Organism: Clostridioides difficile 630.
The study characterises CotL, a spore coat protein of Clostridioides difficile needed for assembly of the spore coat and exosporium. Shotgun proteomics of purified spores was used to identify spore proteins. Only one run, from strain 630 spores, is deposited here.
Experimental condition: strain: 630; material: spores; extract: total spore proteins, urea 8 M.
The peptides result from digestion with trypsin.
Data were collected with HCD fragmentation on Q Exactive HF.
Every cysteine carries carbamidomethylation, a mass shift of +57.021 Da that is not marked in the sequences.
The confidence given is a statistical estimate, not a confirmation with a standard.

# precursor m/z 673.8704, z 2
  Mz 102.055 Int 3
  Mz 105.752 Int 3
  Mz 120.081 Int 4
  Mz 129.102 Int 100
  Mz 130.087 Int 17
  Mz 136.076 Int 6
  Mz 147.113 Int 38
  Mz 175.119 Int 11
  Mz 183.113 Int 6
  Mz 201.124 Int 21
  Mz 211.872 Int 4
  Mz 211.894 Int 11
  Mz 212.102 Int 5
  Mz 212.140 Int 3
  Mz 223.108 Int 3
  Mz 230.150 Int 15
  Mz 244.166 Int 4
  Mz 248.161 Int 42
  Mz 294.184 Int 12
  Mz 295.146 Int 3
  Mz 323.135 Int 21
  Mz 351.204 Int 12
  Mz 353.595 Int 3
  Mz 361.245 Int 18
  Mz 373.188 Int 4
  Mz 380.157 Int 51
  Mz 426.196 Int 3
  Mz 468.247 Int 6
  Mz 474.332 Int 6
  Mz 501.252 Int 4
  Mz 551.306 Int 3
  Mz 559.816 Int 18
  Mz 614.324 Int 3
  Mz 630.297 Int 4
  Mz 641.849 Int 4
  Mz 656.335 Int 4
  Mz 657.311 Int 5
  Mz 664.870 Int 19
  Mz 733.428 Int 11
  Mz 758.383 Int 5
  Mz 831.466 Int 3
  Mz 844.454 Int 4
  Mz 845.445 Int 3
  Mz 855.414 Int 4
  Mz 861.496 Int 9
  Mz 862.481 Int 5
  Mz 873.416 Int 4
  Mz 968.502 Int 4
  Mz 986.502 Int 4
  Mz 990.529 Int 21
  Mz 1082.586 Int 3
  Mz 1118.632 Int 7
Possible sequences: {"EVKEQCVIITK": 0.99}
Modified residues: only the fixed ones
Formula: C58H103N15O19S
Mass error: -1.0 ppm
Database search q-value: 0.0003
Source protein: tRNA uridine 5-carboxymethylaminomethyl modification enzyme MnmG (mnmG, Q181S8)
Precursor neutral mass: 1345.726 Da
Order not fixed by the main ion series: E1-V2, C6-V7
Explained peaks:
- 102.055: a1
- 129.102: y1-H2O
- 130.087: y1-NH3
- 147.113: y1
- 201.124: a2
- 230.150: y2-H2O
- 248.161: y2
- 361.245: y3
- 373.188: CVI internal
- 468.247: b4-H2O
- 474.332: y4
- 501.252: QCVI internal
- 551.306: y9-NH3 2+
- 559.816: y9 2+
- 614.324: b5
- 664.870: prec-H2O 2+
- 733.428: y6
- 844.454: y7-NH3
- 855.414: b7-H2O
- 861.496: y7
- 873.416: b7
- 968.502: b8-H2O
- 986.502: b8
- 990.529: y8
- 1118.632: y9